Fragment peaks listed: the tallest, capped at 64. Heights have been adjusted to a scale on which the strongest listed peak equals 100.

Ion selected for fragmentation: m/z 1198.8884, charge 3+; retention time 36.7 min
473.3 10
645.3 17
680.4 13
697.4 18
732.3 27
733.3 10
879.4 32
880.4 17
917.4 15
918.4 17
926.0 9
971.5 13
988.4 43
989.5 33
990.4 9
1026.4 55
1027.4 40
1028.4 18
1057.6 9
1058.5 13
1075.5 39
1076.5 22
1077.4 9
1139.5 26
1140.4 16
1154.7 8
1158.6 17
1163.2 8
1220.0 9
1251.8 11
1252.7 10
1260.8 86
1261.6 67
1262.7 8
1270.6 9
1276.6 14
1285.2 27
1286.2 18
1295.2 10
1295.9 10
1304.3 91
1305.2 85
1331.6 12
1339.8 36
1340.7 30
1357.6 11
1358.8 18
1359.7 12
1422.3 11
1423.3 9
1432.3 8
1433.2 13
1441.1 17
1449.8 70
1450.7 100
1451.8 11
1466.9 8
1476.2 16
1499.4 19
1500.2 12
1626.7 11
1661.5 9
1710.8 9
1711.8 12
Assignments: y5 at 473.3, y7 +GD at 645.3, y8 +S at 732.3, y9 +F at 879.4, y10 +F at 1026.4, y11 +I at 1139.5, y12 +M at 1270.6, y13 +S at 1357.6, y17^2 at 926.0, y22^2 at 1154.7, y24^2 +PD at 1260.8, y25^2 +S at 1304.3, y26^2 +A at 1339.8, y28^2 +GY at 1449.8, y29^2 +V at 1499.4, b7 at 697.4, b9 +GY at 917.4, b10 +A at 988.4, b11 +S at 1075.5, b23^2 at 1163.2, b25^2 +MI at 1285.2, b26^2 +F at 1358.8, b27^2 +F at 1432.3, b34^2 at 1710.8, y25-H2O^2 at 1295.2, b7-NH3 at 680.4, b10-NH3 at 971.5, b11-H2O at 1057.6, b11-NH3 at 1058.5, y8 M+1 at 733.3, y9 M+1 at 880.4, b10 M+1 at 989.5, y10 M+1 at 1027.4, b11 M+1 at 1076.5, y11 M+1 at 1140.4
Sequence: AANVELVGYASPDNGGTQYSNESMIFFSGDAGAVR [0.90]
Explained intensity: 60% | Cleavages seen: 16 of 34 | From protein: Microcompartment protein PduB (pduB, A0A0U3E083) | Neutral mass: 3593.643 Da | Stretches of unproven order: A1-L6, G8-Y9, P12-D13, N14-Q18, Y19-E22, G29-D30, A31-V34

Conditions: Organism(s): Eubacterium limosum. Recorded for this sample: strain: ATCC 8486; genome: CP019962.1; material: cells; treatment: gamma-butyrobetaine as growth substrate; dose: 50 mM; medium: defined anaerobic low salt medium. The protease here was trypsin. Which instrument? Orbitrap Fusion. Fragment masses are of low resolution, good to about 0.5 m/z.